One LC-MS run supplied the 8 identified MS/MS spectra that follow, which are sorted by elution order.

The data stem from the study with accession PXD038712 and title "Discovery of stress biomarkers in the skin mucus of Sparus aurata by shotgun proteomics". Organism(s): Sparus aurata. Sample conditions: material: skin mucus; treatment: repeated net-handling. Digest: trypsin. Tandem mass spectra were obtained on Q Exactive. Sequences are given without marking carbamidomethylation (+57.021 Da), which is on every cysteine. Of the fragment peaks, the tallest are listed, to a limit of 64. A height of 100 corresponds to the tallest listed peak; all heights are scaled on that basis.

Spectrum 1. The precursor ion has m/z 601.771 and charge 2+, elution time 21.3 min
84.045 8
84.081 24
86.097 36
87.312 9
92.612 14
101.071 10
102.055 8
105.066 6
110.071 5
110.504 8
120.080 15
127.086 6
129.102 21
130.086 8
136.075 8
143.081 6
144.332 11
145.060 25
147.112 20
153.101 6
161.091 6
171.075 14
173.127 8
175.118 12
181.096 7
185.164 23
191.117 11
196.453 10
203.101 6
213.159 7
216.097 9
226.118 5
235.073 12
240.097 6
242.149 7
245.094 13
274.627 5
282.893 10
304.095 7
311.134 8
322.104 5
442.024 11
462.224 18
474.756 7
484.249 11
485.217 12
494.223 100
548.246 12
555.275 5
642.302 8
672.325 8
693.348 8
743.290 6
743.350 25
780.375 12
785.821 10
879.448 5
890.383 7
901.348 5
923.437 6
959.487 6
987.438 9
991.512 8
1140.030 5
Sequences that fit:
  SGAPM[+15.9949]TSSSSFK, 99%
Modifications: oxidation on M5 | Explained intensity: 42% | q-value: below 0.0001 | Species: Sparus aurata
Identified fragments: imm(K-NH3) 84.081, imm(F) 120.080, y1-H2O 129.102, y1-NH3 130.086, b2 145.060, y1 147.112, b3 216.097, internal GAP 226.118, y9-CH4SO^2 462.224, y9-H2O^2 485.217, y9^2 494.223, y5 555.275, y6 642.302, y7 743.350, y8 890.383, y9-CH4SO 923.437, y9 987.438

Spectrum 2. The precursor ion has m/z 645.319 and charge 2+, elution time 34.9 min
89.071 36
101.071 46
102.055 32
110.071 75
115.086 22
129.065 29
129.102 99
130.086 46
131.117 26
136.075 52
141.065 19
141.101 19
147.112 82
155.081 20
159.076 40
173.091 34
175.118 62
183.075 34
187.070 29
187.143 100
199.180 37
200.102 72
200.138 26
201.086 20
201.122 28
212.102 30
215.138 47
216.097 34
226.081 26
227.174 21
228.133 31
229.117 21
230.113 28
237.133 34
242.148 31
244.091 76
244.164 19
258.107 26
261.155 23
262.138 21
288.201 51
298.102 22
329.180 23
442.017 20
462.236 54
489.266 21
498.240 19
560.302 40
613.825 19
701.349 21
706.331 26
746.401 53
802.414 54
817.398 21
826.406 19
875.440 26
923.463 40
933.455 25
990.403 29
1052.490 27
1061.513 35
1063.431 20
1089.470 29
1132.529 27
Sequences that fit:
  GADLNIQEGTSGK, 90%
Modifications: none | Explained intensity: 23% | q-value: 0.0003 | Species: Sparus aurata
Identified fragments: a2 101.071, imm(E) 102.055, b2 129.065, y1-H2O 129.102, y1-NH3 130.086, y1 147.112, a3 216.097, b3-H2O 226.081, b3 244.091, y7 706.331, y9 933.455
Further peaks fit a co-eluting peptide: ASAGEESVANLDK [z=2] - b2 159.076, b3 230.113, y2 262.138, y4 489.266, y5 560.302, y7 746.401, y8 875.440

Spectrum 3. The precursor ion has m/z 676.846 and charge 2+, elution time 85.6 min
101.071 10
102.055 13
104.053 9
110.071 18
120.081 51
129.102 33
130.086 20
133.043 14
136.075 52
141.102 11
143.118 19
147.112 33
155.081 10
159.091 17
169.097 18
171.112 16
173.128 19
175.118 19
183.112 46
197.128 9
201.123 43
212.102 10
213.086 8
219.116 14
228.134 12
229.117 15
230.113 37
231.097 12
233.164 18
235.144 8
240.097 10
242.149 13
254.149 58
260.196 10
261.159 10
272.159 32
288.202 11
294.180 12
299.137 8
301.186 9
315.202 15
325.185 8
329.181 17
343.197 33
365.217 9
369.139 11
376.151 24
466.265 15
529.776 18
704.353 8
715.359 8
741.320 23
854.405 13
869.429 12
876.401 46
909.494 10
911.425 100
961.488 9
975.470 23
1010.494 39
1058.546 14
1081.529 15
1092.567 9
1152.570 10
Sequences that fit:
  LSAAVGLCDTAFK, 99%
Modifications: only the fixed ones | Explained intensity: 60% | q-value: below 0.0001 | Species: Sparus aurata
Identified fragments: imm(F) 120.081, y1-H2O 129.102, y1-NH3 130.086, imm(C(cam)) 133.043, internal AV-CO 143.118, y1 147.112, internal AV 171.112, a2 173.128, b2-H2O 183.112, b2 201.123, internal SAA-H2O 212.102, internal AVG 228.134, internal SAA 230.113, internal AAV 242.149, b3-H2O 254.149, b3 272.159, y2 294.180, a4 315.202, b4-H2O 325.185, internal SAAV 329.181, b4 343.197, y3 365.217, y4 466.265, y6 741.320, y7 854.405, y8 911.425, y9 1010.494, y10 1081.529, y11 1152.570

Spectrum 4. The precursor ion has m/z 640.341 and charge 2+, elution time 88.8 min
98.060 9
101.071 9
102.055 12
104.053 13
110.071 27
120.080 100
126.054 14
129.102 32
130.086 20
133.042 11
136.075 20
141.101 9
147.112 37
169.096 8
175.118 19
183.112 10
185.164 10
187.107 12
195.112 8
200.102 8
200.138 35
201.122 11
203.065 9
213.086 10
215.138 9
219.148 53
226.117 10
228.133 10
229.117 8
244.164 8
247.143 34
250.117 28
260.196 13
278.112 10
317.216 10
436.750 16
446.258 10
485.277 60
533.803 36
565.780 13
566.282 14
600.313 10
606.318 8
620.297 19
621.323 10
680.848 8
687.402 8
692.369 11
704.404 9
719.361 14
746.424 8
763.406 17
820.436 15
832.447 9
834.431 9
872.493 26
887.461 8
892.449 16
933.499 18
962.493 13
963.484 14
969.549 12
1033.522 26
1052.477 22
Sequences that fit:
  VFASEMNAGILK, 90%
Modifications: none | Explained intensity: 33% | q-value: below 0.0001 | Species: Sparus aurata
Identified fragments: imm(E) 102.055, imm(M) 104.053, imm(F) 120.080, y1-H2O 129.102, y1-NH3 130.086, y1 147.112, a2 219.148, b2 247.143, y2 260.196, y7 746.424, y9 962.493, y10 1033.522

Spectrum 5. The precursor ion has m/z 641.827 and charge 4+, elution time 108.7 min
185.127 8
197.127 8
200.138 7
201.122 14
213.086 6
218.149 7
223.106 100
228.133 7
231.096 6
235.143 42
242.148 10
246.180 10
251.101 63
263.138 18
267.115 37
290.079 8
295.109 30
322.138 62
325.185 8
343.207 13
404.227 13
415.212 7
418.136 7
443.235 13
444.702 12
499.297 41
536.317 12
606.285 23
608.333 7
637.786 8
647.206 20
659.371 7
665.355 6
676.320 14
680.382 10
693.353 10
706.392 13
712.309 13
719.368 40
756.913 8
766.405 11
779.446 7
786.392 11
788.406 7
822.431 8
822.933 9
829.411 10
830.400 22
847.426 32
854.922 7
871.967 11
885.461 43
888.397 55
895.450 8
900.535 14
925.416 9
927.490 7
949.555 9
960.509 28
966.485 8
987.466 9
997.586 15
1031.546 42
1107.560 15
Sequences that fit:
  YVAACEQVMTPVHEAVVSLHPAR, 90%
Modifications: only the fixed ones | Explained intensity: 14% | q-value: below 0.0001 | Species: Sparus aurata
Identified fragments: a2 235.143, b2 263.138, y3 343.207, y11^2 608.333, y6 680.382, y13^2 706.392, y14^2 756.913, y7 779.446, y15^2 822.431, y15^2+i 822.933, y16^2 871.967, y17-NH3^2 927.490, y9 949.555

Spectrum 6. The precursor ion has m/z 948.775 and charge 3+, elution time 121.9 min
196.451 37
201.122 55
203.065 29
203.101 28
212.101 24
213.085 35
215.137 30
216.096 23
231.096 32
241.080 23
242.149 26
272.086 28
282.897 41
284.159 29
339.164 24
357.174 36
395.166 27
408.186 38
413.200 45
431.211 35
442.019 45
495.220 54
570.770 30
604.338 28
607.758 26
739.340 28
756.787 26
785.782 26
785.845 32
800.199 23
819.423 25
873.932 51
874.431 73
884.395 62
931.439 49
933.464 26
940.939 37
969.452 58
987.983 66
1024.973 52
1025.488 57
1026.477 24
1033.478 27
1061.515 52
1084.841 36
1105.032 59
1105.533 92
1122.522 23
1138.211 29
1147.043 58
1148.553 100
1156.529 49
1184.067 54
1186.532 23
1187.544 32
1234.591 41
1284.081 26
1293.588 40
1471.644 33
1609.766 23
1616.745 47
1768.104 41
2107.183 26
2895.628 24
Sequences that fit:
  SDSSTASSFLDNDELERTGIDLGTTGR, 90%
Modifications: none | Explained intensity: 29% | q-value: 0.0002 | Species: Sparus aurata
Identified fragments: b2 203.065, b3-H2O 272.086, y6 604.338, y16^2 873.932, y16^2+i 874.431, y17^2 931.439, y18^2 987.983, y19^2 1061.515, y20^2 1105.032, y20^2+i 1105.533, y21^2 1148.553, y22^2 1184.067, y23^2 1234.591

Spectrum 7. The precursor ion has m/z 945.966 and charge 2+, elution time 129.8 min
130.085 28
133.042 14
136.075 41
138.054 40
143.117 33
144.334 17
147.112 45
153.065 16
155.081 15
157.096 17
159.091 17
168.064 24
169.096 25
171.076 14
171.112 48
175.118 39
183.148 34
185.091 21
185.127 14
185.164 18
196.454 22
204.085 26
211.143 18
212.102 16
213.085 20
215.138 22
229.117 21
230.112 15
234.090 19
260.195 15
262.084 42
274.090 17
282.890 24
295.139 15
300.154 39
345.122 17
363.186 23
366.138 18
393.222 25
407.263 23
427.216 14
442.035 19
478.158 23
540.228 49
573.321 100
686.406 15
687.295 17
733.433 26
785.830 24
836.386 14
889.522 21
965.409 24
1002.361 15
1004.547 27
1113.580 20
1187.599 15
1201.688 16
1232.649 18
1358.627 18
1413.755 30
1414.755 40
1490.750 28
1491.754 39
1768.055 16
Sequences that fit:
  CTTDPDTGMLLLPITDK, 90%
Modifications: only the fixed ones | Explained intensity: 27% | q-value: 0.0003 | Species: Sparus aurata
Identified fragments: y1-NH3 130.085, a1 133.042, y1 147.112, a2 234.090, b2 262.084, b3-H2O 345.122, y3 363.186, internal PITD 427.216, b4 478.158, y5 573.321, y6 686.406, y11 1201.688, y13 1413.755, y13+i 1414.755

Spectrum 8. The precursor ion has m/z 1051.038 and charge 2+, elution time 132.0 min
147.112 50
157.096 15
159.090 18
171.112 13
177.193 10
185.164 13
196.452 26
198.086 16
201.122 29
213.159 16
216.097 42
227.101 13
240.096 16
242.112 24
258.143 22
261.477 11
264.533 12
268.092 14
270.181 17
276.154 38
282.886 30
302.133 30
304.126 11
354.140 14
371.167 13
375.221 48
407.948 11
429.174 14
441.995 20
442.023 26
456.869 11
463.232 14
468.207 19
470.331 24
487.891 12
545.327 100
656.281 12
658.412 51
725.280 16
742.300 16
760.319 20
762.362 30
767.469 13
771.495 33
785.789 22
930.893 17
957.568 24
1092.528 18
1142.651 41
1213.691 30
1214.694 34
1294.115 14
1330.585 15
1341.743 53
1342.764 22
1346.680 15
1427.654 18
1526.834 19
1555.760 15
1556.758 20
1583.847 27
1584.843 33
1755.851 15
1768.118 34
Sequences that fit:
  SQSSGAGGQGAAGGAWIIGIVEK, 99%
Modifications: none | Explained intensity: 54% | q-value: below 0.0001 | Species: Sparus aurata
Identified fragments: y1 147.112, imm(W) 159.090, internal IG 171.112, internal IV-CO 185.164, b2-H2O 198.086, internal IV 213.159, b2 216.097, y2-H2O 258.143, internal GIV 270.181, y2 276.154, y3 375.221, b5-H2O 429.174, y5 545.327, y6 658.412, b9-H2O 742.300, b9 760.319, y7 771.495, y8 957.568, y11 1142.651, y12 1213.691, y12+i 1214.694, b16 1330.585, y14 1341.743, y16 1526.834, y17 1583.847, y17+i 1584.843